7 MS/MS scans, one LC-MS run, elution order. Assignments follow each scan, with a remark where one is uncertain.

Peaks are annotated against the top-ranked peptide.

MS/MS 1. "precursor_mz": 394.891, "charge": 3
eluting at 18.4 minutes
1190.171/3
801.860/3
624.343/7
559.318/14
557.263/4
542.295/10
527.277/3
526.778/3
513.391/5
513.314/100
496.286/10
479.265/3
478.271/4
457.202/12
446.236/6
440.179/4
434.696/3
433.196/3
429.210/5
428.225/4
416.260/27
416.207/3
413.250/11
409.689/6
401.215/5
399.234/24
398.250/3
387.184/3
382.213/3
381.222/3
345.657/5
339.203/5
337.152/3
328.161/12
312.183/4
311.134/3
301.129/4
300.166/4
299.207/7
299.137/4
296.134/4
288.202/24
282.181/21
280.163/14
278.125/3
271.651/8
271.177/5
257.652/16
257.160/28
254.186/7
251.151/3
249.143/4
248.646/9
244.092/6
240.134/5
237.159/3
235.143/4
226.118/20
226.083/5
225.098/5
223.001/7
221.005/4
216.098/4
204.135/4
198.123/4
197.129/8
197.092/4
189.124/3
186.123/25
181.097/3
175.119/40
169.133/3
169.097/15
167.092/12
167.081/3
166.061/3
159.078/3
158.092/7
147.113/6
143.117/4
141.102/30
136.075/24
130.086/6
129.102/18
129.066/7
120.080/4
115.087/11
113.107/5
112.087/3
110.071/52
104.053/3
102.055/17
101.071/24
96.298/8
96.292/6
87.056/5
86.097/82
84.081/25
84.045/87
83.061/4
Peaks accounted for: 513.314 = y4+ | 84.045 = imm E-H2O | 86.097 = imm L/I | 175.119 = y1+ | 141.102 = b2-H2O++ | 257.160 = y4++ | 416.260 = y3+ | 84.081 = imm K-NH3 | 288.202 = y2+ | 399.234 = y3-NH3+ | 101.071 = imm Q | 282.181 = b2-NH3+ | 226.118 = int. QP | 102.055 = imm E | 413.250 = b3+ | 496.286 = y4-NH3+ | 542.295 = b4+ | 248.646 = y4-NH3++ | 271.651 = b4++ | 299.207 = b2+ | 624.343 = y5-NH3+ | 158.092 = y1-NH3+ | 244.092 = int. NE | 339.203 = int. PQI | 87.056 = imm N | 271.177 = y2-NH3+ | 226.083 = int. NE-H2O | 216.098 = int. NE-CO | 143.117 = a1+ | 198.123 = b3-H2O++ | 112.087 = imm R-NH3 | 398.250 = y3-H2O+
Candidate peptides:
1) [+57.0215]-LKNEQPQIR	moderate, 70%
2) LK[+57.0215]NEQPQIR	very weak, 5%
Localization is not certain.

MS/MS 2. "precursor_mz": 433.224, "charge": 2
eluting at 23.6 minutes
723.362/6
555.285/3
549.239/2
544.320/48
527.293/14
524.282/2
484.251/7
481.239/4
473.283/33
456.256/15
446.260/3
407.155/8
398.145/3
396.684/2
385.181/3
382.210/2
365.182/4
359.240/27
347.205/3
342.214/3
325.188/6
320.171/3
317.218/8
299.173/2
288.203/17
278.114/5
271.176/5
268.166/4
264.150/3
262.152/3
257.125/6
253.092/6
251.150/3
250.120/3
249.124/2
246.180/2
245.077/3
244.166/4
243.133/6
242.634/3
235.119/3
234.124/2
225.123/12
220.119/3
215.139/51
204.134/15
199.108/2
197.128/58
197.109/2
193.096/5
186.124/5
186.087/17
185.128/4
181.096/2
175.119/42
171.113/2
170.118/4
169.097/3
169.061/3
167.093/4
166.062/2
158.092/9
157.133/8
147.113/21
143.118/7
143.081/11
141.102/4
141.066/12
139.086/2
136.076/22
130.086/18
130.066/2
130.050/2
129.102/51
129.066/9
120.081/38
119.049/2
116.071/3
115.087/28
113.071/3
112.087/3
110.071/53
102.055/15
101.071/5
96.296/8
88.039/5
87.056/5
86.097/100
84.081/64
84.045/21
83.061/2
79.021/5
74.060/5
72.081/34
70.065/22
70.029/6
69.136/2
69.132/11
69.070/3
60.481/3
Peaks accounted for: 86.097 = imm L/I | 84.081 = imm K-NH3 | 129.102 = y1-H2O+ | 136.076 = imm Y | 147.113 = y1+ | 84.045 = imm E-H2O | 130.086 = y1-NH3+ | 102.055 = imm E | 204.134 = y2+ | 129.066 = b1+ | 317.218 = y3+ | 257.125 = b3+ | 101.071 = a1+ | 186.124 = y2-H2O+ | 446.260 = y4+
Candidate peptides:
1) [+57.0215]-AAGYELGK	very weak, 30%

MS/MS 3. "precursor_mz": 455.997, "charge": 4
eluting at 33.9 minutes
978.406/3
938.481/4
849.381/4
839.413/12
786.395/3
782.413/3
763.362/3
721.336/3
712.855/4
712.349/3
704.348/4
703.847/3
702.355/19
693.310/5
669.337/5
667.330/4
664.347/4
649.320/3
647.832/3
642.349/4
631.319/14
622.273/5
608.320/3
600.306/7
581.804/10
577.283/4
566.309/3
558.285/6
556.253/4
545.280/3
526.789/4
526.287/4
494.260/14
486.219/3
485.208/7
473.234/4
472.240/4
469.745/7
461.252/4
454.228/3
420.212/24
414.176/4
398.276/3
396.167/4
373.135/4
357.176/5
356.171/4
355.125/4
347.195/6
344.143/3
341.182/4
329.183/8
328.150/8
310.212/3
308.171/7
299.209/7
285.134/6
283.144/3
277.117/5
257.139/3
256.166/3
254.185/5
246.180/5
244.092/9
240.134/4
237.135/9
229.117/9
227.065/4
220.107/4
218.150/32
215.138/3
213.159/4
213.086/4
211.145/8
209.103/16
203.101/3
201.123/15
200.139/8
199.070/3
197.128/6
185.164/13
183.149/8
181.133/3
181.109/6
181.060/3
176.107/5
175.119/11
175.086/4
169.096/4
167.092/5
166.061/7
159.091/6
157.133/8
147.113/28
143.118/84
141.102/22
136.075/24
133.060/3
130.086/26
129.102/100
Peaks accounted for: 129.102 = y1-H2O+ | 143.118 = a1+ | 218.150 = y2+ | 147.113 = y1+ | 130.086 = y1-NH3+ | 420.212 = y7++ | 141.102 = b2-H2O++ | 702.355 = y6+ | 209.103 = int. HA | 201.123 = y2-NH3+ | 631.319 = y5+ | 494.260 = y4+ | 185.164 = int. LV-CO | 839.413 = y7+ | 581.804 = y10-NH3++ | 244.092 = int. DQ | 237.135 = int. VH | 229.117 = int. VE | 329.183 = y3-H2O+ | 200.139 = y2-H2O+ | 469.745 = y8++ | 299.209 = b2+ | 308.171 = int. VHA | 285.134 = int. HF | 181.109 = int. HA-CO | 347.195 = y3+ | 357.176 = int. DQL | 277.117 = int. FE | 472.240 = int. KVED | 938.481 = y8+ | 356.171 = int. AHF | 414.176 = int. HFE | 526.789 = y9++ isotope | 355.125 = int. EDQ-H2O | 712.855 = y12++ isotope | 213.159 = int. LV | 373.135 = int. EDQ | 396.167 = int. HFE-H2O | 526.287 = y9++ | 642.349 = b5+ | 712.349 = y12++ | 257.139 = int. HF-CO | 344.143 = int. VED | 486.219 = int. EDQL | 647.832 = y11++ | 398.276 = b3+
Candidate peptides:
1) [+57.0215]-IKVEDQLVHAHFEAK	moderate, 70%

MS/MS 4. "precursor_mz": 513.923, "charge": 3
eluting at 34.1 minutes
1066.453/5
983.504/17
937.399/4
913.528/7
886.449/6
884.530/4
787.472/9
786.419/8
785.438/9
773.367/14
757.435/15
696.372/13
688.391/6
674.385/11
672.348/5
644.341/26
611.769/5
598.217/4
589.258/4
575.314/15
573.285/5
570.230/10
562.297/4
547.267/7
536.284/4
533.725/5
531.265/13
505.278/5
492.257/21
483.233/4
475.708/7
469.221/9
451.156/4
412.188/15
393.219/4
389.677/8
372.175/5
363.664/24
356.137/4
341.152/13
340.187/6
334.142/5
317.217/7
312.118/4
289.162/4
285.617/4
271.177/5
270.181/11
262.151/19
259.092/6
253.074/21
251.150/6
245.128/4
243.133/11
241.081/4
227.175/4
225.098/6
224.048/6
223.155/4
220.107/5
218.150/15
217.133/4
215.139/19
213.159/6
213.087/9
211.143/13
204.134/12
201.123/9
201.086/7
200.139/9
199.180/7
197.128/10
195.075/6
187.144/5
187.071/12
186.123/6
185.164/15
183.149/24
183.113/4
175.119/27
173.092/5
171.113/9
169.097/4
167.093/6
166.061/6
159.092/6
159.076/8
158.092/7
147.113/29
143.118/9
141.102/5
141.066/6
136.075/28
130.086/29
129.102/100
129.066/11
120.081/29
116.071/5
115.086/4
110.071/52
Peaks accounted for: 110.071 = imm H | 120.081 = imm F | 492.257 = y8++ | 983.504 = y8+ | 773.367 = y6+ | 129.066 = b2+ | 886.449 = y7+ | 573.285 = y4+
Candidate peptides:
1) AGEEAVPLEAGH[+57.0215]RF	very weak, 35%

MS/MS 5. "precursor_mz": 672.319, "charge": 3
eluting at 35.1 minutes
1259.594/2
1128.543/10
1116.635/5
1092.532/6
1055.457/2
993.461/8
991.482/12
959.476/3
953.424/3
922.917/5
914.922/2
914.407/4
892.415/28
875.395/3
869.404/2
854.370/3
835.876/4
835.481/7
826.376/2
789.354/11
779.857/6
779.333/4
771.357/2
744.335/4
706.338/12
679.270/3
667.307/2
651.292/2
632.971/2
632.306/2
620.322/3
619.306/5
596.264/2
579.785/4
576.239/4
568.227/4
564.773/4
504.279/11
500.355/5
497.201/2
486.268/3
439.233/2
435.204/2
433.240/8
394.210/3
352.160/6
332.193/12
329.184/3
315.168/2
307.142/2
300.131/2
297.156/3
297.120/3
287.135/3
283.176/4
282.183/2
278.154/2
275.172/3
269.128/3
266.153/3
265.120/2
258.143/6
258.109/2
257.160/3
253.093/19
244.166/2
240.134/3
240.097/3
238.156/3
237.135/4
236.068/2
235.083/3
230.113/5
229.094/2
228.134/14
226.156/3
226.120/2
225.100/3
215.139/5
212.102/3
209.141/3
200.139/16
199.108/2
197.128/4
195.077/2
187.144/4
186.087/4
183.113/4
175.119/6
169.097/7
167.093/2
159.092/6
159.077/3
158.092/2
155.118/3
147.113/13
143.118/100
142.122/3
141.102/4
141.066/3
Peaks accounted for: 143.118 = a1+ | 892.415 = y8+ | 200.139 = a2+ | 228.134 = b2+ | 147.113 = y1+ | 706.338 = y7+ | 991.482 = y9+ | 332.193 = y3+ | 504.279 = y5+ | 1128.543 = y10+ | 433.240 = y4+ | 779.857 = y14++ | 159.092 = imm W | 258.143 = y2-NH3+ | 619.306 = y6+ | 230.113 = int. TQ | 922.917 = y17++ | 914.407 = y17-NH3++ | 237.135 = int. HV | 744.335 = y13++ | 564.773 = y10++ | 186.087 = int. AN | 159.077 = int. GT | 257.160 = y2-H2O+ | 141.066 = int. GT-H2O | 875.395 = y8-NH3+ | 209.141 = int. HV-CO | 287.135 = int. GTQ | 486.268 = y5-H2O+ | 212.102 = int. TQ-H2O | 275.172 = y2+ | 329.184 = b3+ | 229.094 = int. NN | 300.131 = int. ANN | 1259.594 = y11+ | 158.092 = int. AN-CO | 439.233 = b4-H2O+ | 869.404 = b8-H2O+ | 315.168 = y3-NH3+
Candidate peptides:
1) [+57.0215]-LGTQANNMHVWSDATGQK	strong, 85%
Backbone bonds with an ion: 16 of 17

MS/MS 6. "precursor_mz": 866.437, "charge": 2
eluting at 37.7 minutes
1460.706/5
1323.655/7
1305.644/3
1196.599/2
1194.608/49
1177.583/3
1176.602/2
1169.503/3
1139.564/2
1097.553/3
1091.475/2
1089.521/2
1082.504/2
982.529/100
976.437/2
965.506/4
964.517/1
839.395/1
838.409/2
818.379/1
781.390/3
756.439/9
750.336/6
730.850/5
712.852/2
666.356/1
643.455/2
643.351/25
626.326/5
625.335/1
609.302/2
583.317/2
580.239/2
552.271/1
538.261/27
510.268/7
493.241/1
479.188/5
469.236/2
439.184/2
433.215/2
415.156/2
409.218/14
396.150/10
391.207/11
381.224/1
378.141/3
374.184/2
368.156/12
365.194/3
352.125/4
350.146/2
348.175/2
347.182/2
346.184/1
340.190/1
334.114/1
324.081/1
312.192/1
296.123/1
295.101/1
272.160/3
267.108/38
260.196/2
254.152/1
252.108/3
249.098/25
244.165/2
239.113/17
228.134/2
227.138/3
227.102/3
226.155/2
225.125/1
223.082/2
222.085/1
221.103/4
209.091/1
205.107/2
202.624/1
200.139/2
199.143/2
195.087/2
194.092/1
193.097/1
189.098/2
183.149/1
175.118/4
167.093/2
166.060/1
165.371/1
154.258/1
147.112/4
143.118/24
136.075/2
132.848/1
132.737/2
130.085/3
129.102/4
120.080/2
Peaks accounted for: 982.529 = y9+ | 1194.608 = y11+ | 267.108 = int. HE | 538.261 = b4+ | 249.098 = int. HE-H2O | 643.351 = y6+ | 143.118 = a1+ | 239.113 = int. TH | 409.218 = b3+ | 368.156 = int. THE | 391.207 = b3-H2O+ | 756.439 = y7+ | 1323.655 = y12+ | 510.268 = a4+ | 750.336 = b6+ | 1460.706 = y13+ | 730.850 = y13++ | 626.326 = y6-NH3+ | 479.188 = int. HEPD | 221.103 = int. TH-H2O | 175.118 = y1+ | 965.506 = y9-NH3+ | 1097.553 = y10+ | 1305.644 = y12-H2O+ | 1177.583 = y11-NH3+ | 227.102 = int. EP | 781.390 = y14++ | 272.160 = b2+ | 244.165 = a2+ | 976.437 = b8+ | 439.184 = int. EPDP | 350.146 = int. THE-H2O | 433.215 = y4+ | 1176.602 = y11-H2O+ | 1089.521 = b9+ | 469.236 = int. PLGSN | 964.517 = y9-H2O+ | 625.335 = y6-H2O+ | 381.224 = a3+ | 209.091 = int. EP-H2O | 254.152 = b2-H2O+
Candidate peptides:
1) [+57.0215]-ITHEPDPEIPLGSNR	moderate, 75%

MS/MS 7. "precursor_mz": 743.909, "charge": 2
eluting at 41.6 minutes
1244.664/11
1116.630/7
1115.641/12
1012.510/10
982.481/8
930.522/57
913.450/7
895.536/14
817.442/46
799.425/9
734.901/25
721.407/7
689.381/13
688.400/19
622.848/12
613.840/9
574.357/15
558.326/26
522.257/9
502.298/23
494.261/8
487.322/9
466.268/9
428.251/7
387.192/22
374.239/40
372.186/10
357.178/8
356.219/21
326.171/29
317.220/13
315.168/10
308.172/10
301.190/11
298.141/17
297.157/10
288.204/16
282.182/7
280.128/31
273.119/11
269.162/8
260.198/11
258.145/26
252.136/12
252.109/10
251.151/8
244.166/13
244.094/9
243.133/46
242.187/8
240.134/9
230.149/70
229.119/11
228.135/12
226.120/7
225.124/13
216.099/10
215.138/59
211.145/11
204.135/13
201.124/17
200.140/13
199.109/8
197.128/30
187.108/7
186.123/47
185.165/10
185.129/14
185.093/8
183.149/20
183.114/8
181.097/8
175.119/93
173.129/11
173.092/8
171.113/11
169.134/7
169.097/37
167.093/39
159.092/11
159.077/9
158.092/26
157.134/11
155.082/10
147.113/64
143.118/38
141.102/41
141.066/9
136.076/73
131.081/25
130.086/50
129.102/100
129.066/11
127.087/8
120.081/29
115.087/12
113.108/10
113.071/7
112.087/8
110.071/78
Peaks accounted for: 129.102 = y1-H2O+ | 147.113 = y1+ | 215.138 = a2+ | 930.522 = y9+ | 130.086 = y1-NH3+ | 243.133 = b2+ | 817.442 = y8+ | 374.239 = y4+ | 558.326 = y10++ | 258.145 = int. SLG | 734.901 = prec-H2O++ | 688.400 = y7+ | 574.357 = y6+ | 225.124 = b2-H2O+ | 317.220 = y3+ | 622.848 = y11++ | 1115.641 = y10+ | 228.135 = int. LGG | 260.198 = y2+ | 1244.664 = y11+ | 315.168 = int. NSL | 297.157 = int. NSL-H2O | 372.186 = int. NSLG | 240.134 = int. SLG-H2O | 799.425 = b6+ | 613.840 = y11-H2O++ | 487.322 = y5+ | 982.481 = b8-H2O+ | 242.187 = y2-H2O+ | 357.178 = int. LEN | 913.450 = b7+ | 428.251 = int. LEK[+57.0215]
Candidate peptides:
1) ELEK[+57.0215]LENSLGGIK	moderate, 75%

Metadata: The origin of the sample is Escherichia coli. Digestion enzyme: trypsin. Precursors were fragmented using HCD; instrument: Q Exactive.